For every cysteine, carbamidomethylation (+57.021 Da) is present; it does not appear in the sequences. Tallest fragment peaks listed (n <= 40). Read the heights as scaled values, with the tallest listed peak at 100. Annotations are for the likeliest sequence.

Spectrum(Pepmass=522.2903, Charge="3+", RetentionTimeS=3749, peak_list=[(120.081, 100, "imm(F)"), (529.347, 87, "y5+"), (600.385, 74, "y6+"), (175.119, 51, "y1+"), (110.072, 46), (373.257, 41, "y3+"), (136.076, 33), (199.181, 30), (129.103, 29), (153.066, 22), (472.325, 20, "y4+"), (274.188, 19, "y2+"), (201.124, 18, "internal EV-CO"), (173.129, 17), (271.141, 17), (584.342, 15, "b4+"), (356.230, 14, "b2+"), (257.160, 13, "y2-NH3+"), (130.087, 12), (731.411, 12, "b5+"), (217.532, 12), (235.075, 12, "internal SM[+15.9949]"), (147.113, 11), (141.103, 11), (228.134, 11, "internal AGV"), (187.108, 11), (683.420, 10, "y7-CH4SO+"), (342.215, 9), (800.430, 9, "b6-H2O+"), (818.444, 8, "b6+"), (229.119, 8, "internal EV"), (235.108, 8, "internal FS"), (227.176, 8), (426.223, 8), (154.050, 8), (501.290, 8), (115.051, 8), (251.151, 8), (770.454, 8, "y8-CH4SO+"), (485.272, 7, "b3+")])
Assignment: LK[+114.0429]EVFSM[+15.9949]AGVVVR
P(correct): 0.99
Other contenders: none found
Chemical formula: C69H117N19O20S | Monoisotopic mass: 1563.8443 Da | Precursor error: +3.0 ppm | Matched intensity: 64% | Cleavages seen: 11 of 12 | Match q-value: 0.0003 | Protein match: Heterogeneous nuclear ribonucleoprotein M (HNRNPM, P52272) | Residues: 220-232 | Protein's organism: Homo sapiens | Observed mass: 1563.849 Da | Residues the ladder does not order: L1-K2

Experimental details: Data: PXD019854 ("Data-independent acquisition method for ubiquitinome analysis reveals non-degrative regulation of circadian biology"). Taxonomy: Homo sapiens. Cleavage enzyme: trypsin. Recorded with HCD fragmentation (instrument: Q Exactive).